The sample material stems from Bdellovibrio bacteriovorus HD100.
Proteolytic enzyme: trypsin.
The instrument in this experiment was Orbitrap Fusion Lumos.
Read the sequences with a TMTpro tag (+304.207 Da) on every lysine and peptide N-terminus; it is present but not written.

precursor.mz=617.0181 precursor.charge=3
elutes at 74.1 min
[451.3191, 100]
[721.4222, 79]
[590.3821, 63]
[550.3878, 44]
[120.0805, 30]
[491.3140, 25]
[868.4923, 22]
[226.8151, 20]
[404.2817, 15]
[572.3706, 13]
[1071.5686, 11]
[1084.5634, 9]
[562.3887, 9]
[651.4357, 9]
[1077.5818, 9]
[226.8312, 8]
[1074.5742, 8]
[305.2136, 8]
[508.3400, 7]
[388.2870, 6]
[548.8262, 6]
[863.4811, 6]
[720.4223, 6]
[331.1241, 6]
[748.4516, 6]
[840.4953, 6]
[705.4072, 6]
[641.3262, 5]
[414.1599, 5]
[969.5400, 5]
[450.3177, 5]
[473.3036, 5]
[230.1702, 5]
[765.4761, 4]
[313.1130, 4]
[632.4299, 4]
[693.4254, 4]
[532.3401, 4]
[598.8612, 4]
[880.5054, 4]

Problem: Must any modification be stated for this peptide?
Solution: None to report.

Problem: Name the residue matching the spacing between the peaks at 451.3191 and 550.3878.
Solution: Gap of 99.0687 observed, consistent with residue mass 99.0684 for valine (V).

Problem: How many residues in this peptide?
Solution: The peptide is 11 residues long.

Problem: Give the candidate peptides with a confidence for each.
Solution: VSVMFTDNTVK, firm, 99%

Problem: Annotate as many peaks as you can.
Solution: imm F 120.0805, cleaved tag 305.2136, internal TDN-H2O 313.1130, internal TDN 331.1241, b1 404.2817, y1 451.3191, b2-H2O 473.3036, b2 491.3140, y2 550.3878, a3 562.3887, b3-H2O 572.3706, b3 590.3821, y3 651.4357, a4 693.4254, b4 721.4222, y4-NH3 748.4516, y4 765.4761, a5 840.4953, y5-NH3 863.4811, b5 868.4923, y5 880.5054, b6 969.5400, b7 1084.5634